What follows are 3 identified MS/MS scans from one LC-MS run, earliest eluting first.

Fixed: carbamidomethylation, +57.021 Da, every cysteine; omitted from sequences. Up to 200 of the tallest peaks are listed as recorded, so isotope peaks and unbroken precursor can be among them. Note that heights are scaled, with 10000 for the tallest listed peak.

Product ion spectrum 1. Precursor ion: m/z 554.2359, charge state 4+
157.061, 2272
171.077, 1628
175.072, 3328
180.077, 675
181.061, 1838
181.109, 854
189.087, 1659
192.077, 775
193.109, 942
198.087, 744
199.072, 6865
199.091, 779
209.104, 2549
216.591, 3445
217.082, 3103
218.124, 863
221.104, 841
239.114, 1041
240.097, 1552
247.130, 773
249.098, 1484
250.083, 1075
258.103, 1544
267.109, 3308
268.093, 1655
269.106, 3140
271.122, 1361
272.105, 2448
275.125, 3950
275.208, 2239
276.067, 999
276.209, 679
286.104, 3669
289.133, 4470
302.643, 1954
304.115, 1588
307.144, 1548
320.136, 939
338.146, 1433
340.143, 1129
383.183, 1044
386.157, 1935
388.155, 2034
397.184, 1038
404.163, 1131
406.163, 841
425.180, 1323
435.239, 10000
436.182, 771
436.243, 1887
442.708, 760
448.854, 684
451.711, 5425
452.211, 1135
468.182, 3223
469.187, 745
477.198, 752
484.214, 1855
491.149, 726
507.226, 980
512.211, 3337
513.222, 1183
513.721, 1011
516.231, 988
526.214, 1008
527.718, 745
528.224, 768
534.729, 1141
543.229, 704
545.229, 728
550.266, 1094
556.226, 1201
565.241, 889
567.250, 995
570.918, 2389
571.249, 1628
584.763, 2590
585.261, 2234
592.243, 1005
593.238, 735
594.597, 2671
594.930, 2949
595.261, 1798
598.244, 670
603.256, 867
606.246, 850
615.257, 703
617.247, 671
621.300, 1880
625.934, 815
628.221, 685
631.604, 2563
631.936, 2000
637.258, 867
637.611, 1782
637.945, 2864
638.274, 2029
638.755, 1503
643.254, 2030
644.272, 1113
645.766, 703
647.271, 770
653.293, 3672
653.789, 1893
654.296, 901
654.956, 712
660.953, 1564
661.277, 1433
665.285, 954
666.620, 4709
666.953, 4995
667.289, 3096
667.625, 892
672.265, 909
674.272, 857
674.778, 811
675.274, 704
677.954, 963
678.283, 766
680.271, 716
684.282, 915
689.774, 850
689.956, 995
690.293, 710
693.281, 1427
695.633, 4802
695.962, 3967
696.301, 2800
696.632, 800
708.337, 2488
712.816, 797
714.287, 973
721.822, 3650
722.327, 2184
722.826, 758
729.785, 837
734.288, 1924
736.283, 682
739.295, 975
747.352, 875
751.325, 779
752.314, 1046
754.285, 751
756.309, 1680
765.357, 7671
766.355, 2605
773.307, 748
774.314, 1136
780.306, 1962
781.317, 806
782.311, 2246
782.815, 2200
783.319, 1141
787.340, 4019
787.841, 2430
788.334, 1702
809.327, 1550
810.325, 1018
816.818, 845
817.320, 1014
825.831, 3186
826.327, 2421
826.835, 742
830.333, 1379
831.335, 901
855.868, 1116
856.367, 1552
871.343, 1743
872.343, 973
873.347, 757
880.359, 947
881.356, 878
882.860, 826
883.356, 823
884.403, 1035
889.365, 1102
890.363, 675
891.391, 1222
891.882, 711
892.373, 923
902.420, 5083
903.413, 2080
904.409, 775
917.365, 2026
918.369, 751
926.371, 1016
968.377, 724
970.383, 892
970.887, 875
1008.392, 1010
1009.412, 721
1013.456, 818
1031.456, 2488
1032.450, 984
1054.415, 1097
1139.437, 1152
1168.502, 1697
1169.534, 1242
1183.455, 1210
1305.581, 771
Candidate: (+42.01)-SSSEAHMHHHEHGSADCKK (0.99)
Calculated mass: 2212.9127 Da; Explained intensity: 56%; Bond coverage: 17 of 18; Protein: Expressed conserved protein (EmuJ_000108800, A0A087VYA2); Position in protein: 2-20; Taxon: Echinococcus multilocularis; Precursor neutral mass: 2212.914 Da; Order not fixed by the main ion series: none
Marked peaks: 275.208 is y2+, 435.239 is y3+, 218.124 is y3++, 550.266 is y4+, 621.300 is y5+, 708.337 is y6+, 765.357 is y7+, 383.183 is y7++, 902.420 is y8+, 451.711 is y8++, 1031.456 is y9+, 516.231 is y9++, 584.763 is y10++, 1305.581 is y11+, 653.293 is y11++, 721.822 is y12++, 787.340 is y13++, 855.868 is y14++, 570.918 is y14+++, 891.391 is y15++, 594.597 is y15+++, 637.611 is y16+++, 666.620 is y17+++, 695.633 is y18+++, 217.082 is b2+, 304.115 is b3+, 592.243 is b10++, 302.643 is y5-NH3++, 747.352 is y7-H2O+, 884.403 is y8-H2O+, 442.708 is y8-H2O++, 1013.456 is y9-H2O+, 507.226 is y9-H2O++, 712.816 is y12-H2O++, 199.072 is b2-H2O+, 286.104 is b3-H2O+, 754.285 is b7-H2O+, 189.087 is a2+, 157.061 is internal SS-H2O, 175.072 is internal SS, 181.109 is internal AH-CO, 209.104 is internal AH, 239.114 is internal HE-CO, 247.130 is internal HH-CO, 249.098 is internal HE-H2O, 267.109 is internal HE, 269.106 is internal HM, 275.125 is internal HH, 276.067 is internal DC, 289.133 is internal CK, 320.136 is internal EAH-H2O, 338.146 is internal EAH, 340.143 is internal AHM, 404.163 is internal DCK, 425.180 is internal SEAH, 469.187 is internal EAHM, 543.229 is internal HMHH, 276.209 is y2+ isotope, 436.243 is y3+ isotope, 452.211 is y8++ isotope, 571.249 is y14+++ isotope, 585.261 is y10++ isotope, 594.930 is y15+++ isotope, 595.261 is y15+++ 2nd isotope, 637.945 is y16+++ isotope, 638.274 is y16+++ 2nd isotope, 653.789 is y11++ isotope, 654.296 is y11++ 2nd isotope, 666.953 is y17+++ isotope, 667.289 is y17+++ 2nd isotope, 667.625 is y17+++ 3rd isotope, 695.962 is y18+++ isotope, 696.301 is y18+++ 2nd isotope, 696.632 is y18+++ 3rd isotope, 722.327 is y12++ isotope, 722.826 is y12++ 2nd isotope, 766.355 is y7+ isotope, 787.841 is y13++ isotope, 856.367 is y14++ isotope, 1032.450 is y9+ isotope

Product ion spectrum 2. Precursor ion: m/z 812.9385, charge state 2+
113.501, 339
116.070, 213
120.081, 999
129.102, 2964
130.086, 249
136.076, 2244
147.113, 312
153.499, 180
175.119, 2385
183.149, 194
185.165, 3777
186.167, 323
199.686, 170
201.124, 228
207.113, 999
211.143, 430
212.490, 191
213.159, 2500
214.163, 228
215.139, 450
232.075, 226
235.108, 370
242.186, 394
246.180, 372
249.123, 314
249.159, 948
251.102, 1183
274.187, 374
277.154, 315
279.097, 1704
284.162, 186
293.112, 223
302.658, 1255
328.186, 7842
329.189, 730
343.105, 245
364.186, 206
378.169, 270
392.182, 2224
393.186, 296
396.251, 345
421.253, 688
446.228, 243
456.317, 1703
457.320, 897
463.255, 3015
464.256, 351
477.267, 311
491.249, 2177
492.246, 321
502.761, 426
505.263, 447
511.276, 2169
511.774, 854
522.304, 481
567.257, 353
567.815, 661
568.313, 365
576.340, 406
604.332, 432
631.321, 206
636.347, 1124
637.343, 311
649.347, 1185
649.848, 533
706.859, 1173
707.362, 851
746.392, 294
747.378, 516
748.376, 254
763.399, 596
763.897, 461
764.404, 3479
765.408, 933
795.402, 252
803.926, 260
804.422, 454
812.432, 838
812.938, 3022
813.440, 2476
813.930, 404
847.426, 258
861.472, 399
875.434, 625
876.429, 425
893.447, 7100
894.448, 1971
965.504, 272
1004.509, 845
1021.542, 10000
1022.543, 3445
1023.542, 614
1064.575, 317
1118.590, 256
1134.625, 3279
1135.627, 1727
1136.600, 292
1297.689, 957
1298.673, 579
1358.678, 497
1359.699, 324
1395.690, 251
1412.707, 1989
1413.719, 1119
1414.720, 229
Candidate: VLDYIKEQNTFVR (0.99)
Calculated mass: 1623.8621 Da; Explained intensity: 83%; Bond coverage: 12 of 12; Precursor neutral mass: 1623.862 Da; Order not fixed by the main ion series: none
Marked peaks: 175.119 is y1+, 274.187 is y2+, 421.253 is y3+, 522.304 is y4+, 636.347 is y5+, 764.404 is y6+, 893.447 is y7+, 1021.542 is y8+, 511.276 is y8++, 1134.625 is y9+, 567.815 is y9++, 1297.689 is y10+, 649.347 is y10++, 1412.707 is y11+, 706.859 is y11++, 763.399 is y12++, 213.159 is b2+, 328.186 is b3+, 491.249 is b4+, 604.332 is b5+, 861.472 is b7+, 746.392 is y6-H2O+, 747.378 is y6-NH3+, 875.434 is y7-H2O+, 1004.509 is y8-NH3+, 502.761 is y8-NH3++, 1395.690 is y11-NH3+, 185.165 is a2+, 463.255 is a4+, 576.340 is a5+, 803.926 is prec-H2O++, 804.422 is prec-NH3++, 812.938 is prec++, 242.186 is internal IK, 249.123 is internal TF, 249.159 is internal YI-CO, 251.102 is internal DY-CO, 277.154 is internal YI, 279.097 is internal DY, 392.182 is internal LDY, 505.263 is internal LDYI, 120.081 is imm(F), 136.076 is imm(Y), 186.167 is a2+ isotope, 214.163 is b2+ isotope, 329.189 is b3+ isotope, 393.186 is internal LDY isotope, 464.256 is a4+ isotope, 511.774 is y8++ isotope, 568.313 is y9++ isotope, 649.848 is y10++ isotope, 707.362 is y11++ isotope, 748.376 is y6-NH3+ isotope, 763.897 is y12++ isotope, 765.408 is y6+ isotope, 813.440 is prec++ isotope, 894.448 is y7+ isotope, 1022.543 is y8+ isotope, 1023.542 is y8+ 2nd isotope, 1135.627 is y9+ isotope, 1413.719 is y11+ isotope, 1414.720 is y11+ 2nd isotope

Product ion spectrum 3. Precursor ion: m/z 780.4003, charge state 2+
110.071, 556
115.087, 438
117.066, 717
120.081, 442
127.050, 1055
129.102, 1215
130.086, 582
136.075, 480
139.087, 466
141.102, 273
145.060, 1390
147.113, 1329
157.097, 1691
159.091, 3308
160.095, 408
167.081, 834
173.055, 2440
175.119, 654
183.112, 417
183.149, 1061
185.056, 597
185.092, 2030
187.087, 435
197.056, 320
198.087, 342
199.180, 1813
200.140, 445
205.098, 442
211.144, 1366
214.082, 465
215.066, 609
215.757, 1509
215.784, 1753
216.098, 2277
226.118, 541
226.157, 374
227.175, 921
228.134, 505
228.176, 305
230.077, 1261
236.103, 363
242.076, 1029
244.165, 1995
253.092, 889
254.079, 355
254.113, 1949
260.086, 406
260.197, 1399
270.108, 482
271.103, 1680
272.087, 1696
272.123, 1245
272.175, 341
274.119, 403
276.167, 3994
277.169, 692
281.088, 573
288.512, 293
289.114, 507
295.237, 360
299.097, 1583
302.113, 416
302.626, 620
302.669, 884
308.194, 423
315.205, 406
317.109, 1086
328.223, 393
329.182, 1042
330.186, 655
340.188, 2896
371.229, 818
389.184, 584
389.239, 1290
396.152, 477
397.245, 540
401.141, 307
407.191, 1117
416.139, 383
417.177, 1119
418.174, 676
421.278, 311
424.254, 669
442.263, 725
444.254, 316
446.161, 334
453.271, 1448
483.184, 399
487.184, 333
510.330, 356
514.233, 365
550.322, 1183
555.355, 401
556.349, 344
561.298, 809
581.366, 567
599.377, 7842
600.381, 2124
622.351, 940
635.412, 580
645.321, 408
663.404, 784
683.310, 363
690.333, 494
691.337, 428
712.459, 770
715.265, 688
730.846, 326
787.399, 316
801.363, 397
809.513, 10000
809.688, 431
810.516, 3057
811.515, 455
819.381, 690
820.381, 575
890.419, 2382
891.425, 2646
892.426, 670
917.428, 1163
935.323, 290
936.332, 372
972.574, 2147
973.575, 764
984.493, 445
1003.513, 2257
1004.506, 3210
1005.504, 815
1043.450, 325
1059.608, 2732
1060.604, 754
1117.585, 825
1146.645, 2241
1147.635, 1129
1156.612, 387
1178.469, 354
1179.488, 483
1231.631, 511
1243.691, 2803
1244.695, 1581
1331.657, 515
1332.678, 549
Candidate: GDGSPSSYPLPIELK (0.99)
Calculated mass: 1558.7879 Da; Explained intensity: 45%; Bond coverage: 12 of 14; Protein: T-cell immunomodulatory protein (tip, S0ERX7); Position in protein: 220-234; Taxon: Echinococcus multilocularis; Precursor neutral mass: 1558.786 Da; Order not fixed by the main ion series: G1-D2, P11-I12
Marked peaks: 147.113 is y1+, 260.197 is y2+, 389.239 is y3+, 599.377 is y5+, 712.459 is y6+, 809.513 is y7+, 972.574 is y8+, 1059.608 is y9+, 1146.645 is y10+, 1243.691 is y11+, 622.351 is y11++, 173.055 is b2+, 230.077 is b3+, 317.109 is b4+, 129.102 is y1-H2O+, 130.086 is y1-NH3+, 371.229 is y3-H2O+, 581.366 is y5-H2O+, 299.097 is b4-H2O+, 396.152 is b5-H2O+, 483.184 is b6-H2O+, 145.060 is a2+, 289.114 is a4+, 242.076 is internal DGS-H2O, 254.113 is internal SPS-H2O, 260.086 is internal DGS, 272.123 is internal SPS, 308.194 is internal PLP, 340.188 is internal PIE, 421.278 is internal PLPI, 453.271 is internal LPIE, 550.322 is internal PLPIE, 645.321 is internal PSSYPL, 663.404 is internal PLPIEL, 136.075 is imm(Y), 600.381 is y5+ isotope, 810.516 is y7+ isotope, 811.515 is y7+ 2nd isotope, 973.575 is y8+ isotope, 1060.604 is y9+ isotope, 1244.695 is y11+ isotope
Likely interfering peptide: LLTNIIAEEGIDTR, charge 2, m/z 779.43; its peaks: 175.119 is y1+, 227.175 is b2+, 276.167 is y2+, 328.223 is b3+, 442.263 is b4+, 561.298 is y5+, 819.381 is y7+, 890.419 is y8+

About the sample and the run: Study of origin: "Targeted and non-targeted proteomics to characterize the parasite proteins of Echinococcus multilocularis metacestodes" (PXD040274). Sample species: Echinococcus multilocularis. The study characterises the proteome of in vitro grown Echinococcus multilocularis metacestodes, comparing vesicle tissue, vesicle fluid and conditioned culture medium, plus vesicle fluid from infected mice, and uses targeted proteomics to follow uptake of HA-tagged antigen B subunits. Sample details: material: metacestode vesicle tissue; method: nanoLC C18, Q Exactive, data-dependent label-free. Digestion was done with trypsin. MS/MS fragmentation: HCD.